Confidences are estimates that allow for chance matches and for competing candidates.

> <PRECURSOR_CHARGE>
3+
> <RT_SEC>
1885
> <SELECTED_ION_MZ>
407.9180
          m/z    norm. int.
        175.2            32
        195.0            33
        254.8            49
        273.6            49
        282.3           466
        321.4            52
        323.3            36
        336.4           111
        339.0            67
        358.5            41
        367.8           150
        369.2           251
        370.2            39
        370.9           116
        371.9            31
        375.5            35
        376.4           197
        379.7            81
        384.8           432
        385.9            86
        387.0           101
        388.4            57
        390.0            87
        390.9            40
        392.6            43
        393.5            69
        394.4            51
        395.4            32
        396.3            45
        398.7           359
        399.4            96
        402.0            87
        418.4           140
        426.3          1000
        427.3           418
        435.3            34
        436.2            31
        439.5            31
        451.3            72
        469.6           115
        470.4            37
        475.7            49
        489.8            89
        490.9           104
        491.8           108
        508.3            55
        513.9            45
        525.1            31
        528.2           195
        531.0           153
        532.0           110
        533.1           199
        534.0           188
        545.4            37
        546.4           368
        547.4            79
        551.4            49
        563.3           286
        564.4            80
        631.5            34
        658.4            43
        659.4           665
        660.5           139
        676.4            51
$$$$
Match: (tmtpro)-IQLHGPPR
Assignment confidence: firm
Modifications: a TMTpro tag on the N-terminus; Monoisotopic mass: 1220.7314 Da; Precursor error: +0.6 ppm; Share of listed intensity explained: 49%; Bond coverage: 6 of 7; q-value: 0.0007; Organism: Homo sapiens; Measured neutral mass: 1220.732 Da; Peptide ends: one end was not made by the enzyme; Stretches of unproven order: none
Interpreted peaks: 175.2 y1, 282.3 y5++, 369.2 y3, 370.2 y3 iso1, 390.0 b4-H2O++, 398.7 b4++, 402.0 precursor-H2O+++, 418.4 b1, 426.3 y4, 546.4 b2, 547.4 b2 iso1, 563.3 y5, 564.4 y5 iso1, 631.5 a3, 659.4 b3, 660.5 b3 iso1, 676.4 y6

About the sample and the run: Species of origin: Homo sapiens. Recorded for this sample: material: retina (macular punch inferior to fovea); mixed in multiplex: post-mortem interval 12 h and 18 h, 7 donors; fraction: high pH fraction 25% acetonitrile. The protease here was trypsin. Fragment spectra were generated by CID and measured on Orbitrap Eclipse. Fragment tolerance: 0.5 m/z.